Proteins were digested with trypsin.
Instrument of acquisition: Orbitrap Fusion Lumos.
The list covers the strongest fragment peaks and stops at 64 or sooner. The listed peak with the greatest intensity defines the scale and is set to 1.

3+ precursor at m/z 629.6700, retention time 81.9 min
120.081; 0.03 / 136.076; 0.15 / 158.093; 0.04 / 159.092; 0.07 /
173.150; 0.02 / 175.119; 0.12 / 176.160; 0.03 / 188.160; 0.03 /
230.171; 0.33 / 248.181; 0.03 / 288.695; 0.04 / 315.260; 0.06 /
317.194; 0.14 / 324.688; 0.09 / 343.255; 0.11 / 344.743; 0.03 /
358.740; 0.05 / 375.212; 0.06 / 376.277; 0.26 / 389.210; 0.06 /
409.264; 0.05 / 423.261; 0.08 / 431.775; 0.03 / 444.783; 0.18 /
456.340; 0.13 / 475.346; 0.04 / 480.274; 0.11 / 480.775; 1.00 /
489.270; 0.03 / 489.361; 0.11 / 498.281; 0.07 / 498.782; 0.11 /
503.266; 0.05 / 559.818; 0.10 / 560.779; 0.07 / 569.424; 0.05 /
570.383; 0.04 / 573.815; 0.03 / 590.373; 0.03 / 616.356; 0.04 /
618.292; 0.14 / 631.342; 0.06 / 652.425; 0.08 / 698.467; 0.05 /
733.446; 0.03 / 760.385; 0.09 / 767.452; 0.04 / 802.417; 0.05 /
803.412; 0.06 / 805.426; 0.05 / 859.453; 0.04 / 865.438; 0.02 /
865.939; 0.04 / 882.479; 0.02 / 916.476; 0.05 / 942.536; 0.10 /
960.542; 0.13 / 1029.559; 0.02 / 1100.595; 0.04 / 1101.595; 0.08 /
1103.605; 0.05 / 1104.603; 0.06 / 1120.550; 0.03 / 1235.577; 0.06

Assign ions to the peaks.
intact tag 230.171, y1 376.277, imm. Y 136.076, b8^2 618.292, y2 489.361, b4-17 760.385, b3^2 324.688, y3 652.425, b7^2 560.779, b8 1235.577, b3-17 631.342, b4^2 389.210, b6^2 503.266, y4 767.452, b5-17 859.453, imm. F 120.081, b7 1120.550, y5 882.479

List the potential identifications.
(tmt)-FRDEVEDDYIK(tmt)
Estimated confidence: 0.99
Another precursor seems to contribute: (tmt)-LLLEEDAAR, charge 2, m/z 629.87; its peaks: y1 175.119, y3 317.194, b2 456.340, b3 569.424, b4 698.467, y8 916.476, b6 942.536